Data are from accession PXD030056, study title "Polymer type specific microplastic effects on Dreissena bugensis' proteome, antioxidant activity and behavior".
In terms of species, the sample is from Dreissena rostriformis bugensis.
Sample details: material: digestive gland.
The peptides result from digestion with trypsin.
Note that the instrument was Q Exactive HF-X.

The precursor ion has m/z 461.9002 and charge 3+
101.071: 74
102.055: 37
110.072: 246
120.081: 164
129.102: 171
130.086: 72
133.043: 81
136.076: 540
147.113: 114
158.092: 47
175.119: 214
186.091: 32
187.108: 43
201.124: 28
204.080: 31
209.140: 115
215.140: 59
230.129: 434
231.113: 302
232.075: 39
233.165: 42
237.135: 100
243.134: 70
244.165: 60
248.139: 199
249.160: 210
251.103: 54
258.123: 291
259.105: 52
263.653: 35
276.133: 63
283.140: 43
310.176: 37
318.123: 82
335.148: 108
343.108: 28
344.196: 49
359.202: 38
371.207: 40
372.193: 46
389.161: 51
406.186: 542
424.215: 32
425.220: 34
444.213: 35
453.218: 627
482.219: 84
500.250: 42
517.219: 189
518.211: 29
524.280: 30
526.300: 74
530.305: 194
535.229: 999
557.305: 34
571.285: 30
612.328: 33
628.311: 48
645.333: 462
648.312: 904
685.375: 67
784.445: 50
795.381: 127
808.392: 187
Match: C[Carbamidomethyl]AIHYVNPANPK - 0.98
Chemical formula: C61H94N18O17S; Intensity explained: 17%; Protein: mRNA export factor (DPMN_056770, A0A9D4CSB4); Precursor neutral mass: 1382.679 Da; Residues the ladder does not order: I3-H4, Y5-N7, P8-N10
Fragment matches: immonium H = 110.072, y1-H2O = 129.102, y1-NH3 = 130.086, a1 = 133.043, immonium Y = 136.076, y1 = 147.113, a2 = 204.080, b2 = 232.075, y2 = 244.165, y5++ = 263.653, b4 = 482.219, y5 = 526.300, y11++ = 612.328
Likely interfering peptide: QFIEAC[Carbamidomethyl]R, charge 2, m/z 462.22; its peaks: y1 = 175.119, b2 = 276.133, y2 = 335.148, y3 = 406.186, y4 = 535.229, y5 = 648.312, y6 = 795.381